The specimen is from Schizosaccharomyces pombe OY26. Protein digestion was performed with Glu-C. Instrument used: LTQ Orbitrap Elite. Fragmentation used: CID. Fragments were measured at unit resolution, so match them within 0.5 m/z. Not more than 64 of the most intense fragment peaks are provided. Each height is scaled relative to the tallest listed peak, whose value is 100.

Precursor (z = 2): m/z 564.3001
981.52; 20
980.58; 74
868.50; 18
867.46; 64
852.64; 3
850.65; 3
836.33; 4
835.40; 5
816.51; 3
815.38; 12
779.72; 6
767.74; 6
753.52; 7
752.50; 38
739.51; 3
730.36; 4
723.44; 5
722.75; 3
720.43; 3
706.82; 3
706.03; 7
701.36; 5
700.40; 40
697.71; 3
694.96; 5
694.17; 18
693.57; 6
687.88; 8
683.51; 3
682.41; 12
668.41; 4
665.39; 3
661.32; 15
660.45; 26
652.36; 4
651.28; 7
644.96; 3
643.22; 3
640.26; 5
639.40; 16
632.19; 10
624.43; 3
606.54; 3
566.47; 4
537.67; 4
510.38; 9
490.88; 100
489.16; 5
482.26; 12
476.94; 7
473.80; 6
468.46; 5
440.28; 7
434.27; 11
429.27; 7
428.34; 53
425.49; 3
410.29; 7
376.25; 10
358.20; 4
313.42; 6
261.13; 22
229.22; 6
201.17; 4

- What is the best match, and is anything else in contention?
  KLADPNLDLE
Reliability: firm, 99%

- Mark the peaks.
  490.88 = b9^2+, 980.58 = b9, 867.46 = b8, 428.34 = b4, 700.40 = y6, 752.50 = b7, 261.13 = y2, 868.50 = b8 isotope, 639.40 = b6, 815.38 = y7, 682.41 = y6-18, 434.27 = b8^2+, 376.25 = y3, 410.29 = b4-18, 753.52 = b7 isotope, 429.27 = b4 isotope, 701.36 = y6 isotope, 640.26 = b6 isotope, 358.20 = y3-18, 816.51 = y7 isotope, 683.51 = y6-18 isotope

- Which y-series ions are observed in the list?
  y2, y3, y6 and y7.

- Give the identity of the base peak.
  That's b9^2+ at m/z 490.88, in other words the first 9 residues (KLADPNLDL), charge 2+.

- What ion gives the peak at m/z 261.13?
  The peak at m/z 261.13 belongs to y2, i.e. the last 2 residues (LE), charge 1+.

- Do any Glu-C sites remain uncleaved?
  Count: 0.